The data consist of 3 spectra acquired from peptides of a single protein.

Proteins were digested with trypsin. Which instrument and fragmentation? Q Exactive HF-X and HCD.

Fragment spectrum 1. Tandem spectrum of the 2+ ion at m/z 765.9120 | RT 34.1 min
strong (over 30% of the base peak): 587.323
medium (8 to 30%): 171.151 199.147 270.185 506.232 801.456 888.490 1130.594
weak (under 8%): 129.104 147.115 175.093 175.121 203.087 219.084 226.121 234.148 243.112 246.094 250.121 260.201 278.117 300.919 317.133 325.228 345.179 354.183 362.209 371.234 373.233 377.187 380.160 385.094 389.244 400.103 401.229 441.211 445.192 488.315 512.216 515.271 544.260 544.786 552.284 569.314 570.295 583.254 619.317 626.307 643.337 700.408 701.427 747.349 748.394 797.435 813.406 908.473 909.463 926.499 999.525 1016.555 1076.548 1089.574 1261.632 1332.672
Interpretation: VVAMNQSTIPQQSK (firm, 99%)
Fragment ions: y1 +K 147.115 | y2 +S 234.148 | y3 +Q 362.209 | y5 +PQ 587.323 | y6 +I 700.408 | y7 +T 801.456 | y8 +S 888.490 | y9 +Q 1016.555 | y10 +N 1130.594 | y11 +M 1261.632 | y12 +A 1332.672 | b2 +VV 199.147 | b3 +A 270.185 | b4 +M 401.229 | b5 +N 515.271 | b6 +Q 643.337 | y1-H2O 129.104 | y3-NH3 345.179 | y5-H2O 569.314 | y5-NH3 570.295 | y9-NH3 999.525 | b6-NH3 626.307 | b8-H2O 813.406 | a2 171.151 | a4 373.233 | internal-AM-CO 175.093 | internal-AM 203.087 | internal-PQ 226.121 | internal-NQ 243.112 | internal-MN 246.094 | internal-AMN 317.133 | internal-PQQ 354.183 | internal-AMNQ 445.192

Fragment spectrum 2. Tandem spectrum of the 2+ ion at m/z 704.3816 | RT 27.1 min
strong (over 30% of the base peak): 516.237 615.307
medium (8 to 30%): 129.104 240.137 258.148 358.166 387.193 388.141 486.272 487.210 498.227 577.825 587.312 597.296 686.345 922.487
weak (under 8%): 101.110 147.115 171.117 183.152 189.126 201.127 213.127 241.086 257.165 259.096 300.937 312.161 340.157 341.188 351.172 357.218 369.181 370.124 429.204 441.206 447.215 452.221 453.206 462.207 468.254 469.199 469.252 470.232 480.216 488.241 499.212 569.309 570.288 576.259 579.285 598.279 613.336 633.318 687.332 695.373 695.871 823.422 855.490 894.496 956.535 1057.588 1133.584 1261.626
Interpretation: (-17.03)-QAAPTTNRVPNQK (firm, 99%)
Fragment ions: y1 +K 147.115 | y4 +PNQ 486.272 | y7 +NRV 855.490 | y8 +T 956.535 | y9 +T 1057.588 | y10++ +P 577.825 | b4 351.172 | b5 +T 452.221 | b8 +TNR 823.422 | b9 +V 922.487 | b11 +PN 1133.584 | y1-H2O 129.104 | y2-H2O 257.165 | y2-NH3 258.148 | y10-NH3++ 569.309 | a9 894.496 | prec-H2O++ 695.373 | prec-NH3++ 695.871

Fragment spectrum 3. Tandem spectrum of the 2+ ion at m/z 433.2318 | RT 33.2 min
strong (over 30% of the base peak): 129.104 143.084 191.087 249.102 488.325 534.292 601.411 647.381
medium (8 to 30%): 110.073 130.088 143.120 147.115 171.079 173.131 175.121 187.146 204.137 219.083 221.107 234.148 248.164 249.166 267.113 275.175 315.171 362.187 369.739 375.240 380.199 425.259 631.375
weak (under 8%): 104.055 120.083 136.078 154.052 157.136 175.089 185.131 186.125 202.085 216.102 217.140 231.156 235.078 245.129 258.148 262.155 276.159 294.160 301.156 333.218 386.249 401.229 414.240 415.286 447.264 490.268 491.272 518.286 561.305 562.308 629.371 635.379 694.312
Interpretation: SMLSNVSK (firm, 99%)
Fragment ions: y1 +K 147.115 | y2 +S 234.148 | y3 +V 333.218 | y4 +N 447.264 | y5 +S 534.292 | y6 +L 647.381 | b2 +SM 219.083 | y1-H2O 129.104 | y1-NH3 130.088 | y6-H2O 629.371 | a2 191.087 | internal-SNV 301.156 | internal-LSN 315.171 | internal-LSNV 414.240 | immonium M 104.055
Likely interfering peptide: VGHIINVASQAGK, 3+, precursor 431.92. Ions: y2 204.137 | y3 275.175 | b3 294.160 | y5 490.268 | y6 561.305

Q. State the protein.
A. Cell division protein SepF (sepF, A0AAW9K9C4, Carnobacterium maltaromaticum).

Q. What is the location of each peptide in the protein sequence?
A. SMLSNVSK (2-9), QAAPTTNRVPNQK (50-62), VVAMNQSTIPQQSK (66-79).

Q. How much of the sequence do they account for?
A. 21% of the sequence (35 out of 165 residues).